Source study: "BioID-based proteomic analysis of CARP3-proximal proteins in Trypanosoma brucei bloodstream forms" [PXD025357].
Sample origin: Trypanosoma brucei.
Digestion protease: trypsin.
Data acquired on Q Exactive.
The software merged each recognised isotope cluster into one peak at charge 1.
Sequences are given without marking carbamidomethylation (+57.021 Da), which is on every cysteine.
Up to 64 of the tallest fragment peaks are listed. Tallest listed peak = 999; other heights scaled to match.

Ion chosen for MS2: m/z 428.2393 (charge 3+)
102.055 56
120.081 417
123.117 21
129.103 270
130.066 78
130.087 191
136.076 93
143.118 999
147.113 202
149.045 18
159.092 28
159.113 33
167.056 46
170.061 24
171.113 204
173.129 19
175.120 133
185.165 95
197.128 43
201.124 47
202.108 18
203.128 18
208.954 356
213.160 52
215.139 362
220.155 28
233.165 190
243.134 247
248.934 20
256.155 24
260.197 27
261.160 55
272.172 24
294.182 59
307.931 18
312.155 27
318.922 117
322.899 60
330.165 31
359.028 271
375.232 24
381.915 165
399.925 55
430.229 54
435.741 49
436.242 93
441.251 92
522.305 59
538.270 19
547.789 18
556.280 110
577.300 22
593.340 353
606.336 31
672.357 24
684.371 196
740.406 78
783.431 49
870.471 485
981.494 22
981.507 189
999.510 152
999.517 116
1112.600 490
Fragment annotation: 147.113 y1 +K | 294.182 y2 +F | 441.251 y3 +F | 556.280 y4 +D | 684.371 y5 +K | 870.471 y7 +SV | 435.741 y7^2 | 999.517 y8 +E | 1112.600 y9 +L | 606.336 y10^2 +V | 171.113 b2 +AV | 129.103 y1-18 | 130.087 y1-17 | 538.270 y4-18 | 981.507 y8-18 | 143.118 a2 | 185.165 internal-VL-28 | 213.160 internal-VL | 215.139 internal-LE-28 | 243.134 internal-LE | 312.155 internal-LES-18 | 330.165 internal-LES | 430.229 internal-SVKD | 102.055 E immonium | 120.081 F immonium
Matches: {"AVLESVKDFFK": "near certain, 99%"}
Chemical formula: C61H95N13O17; Cleavages seen: 9 of 10; Measured neutral mass: 1281.696 Da; Order taken from the database: S5-V6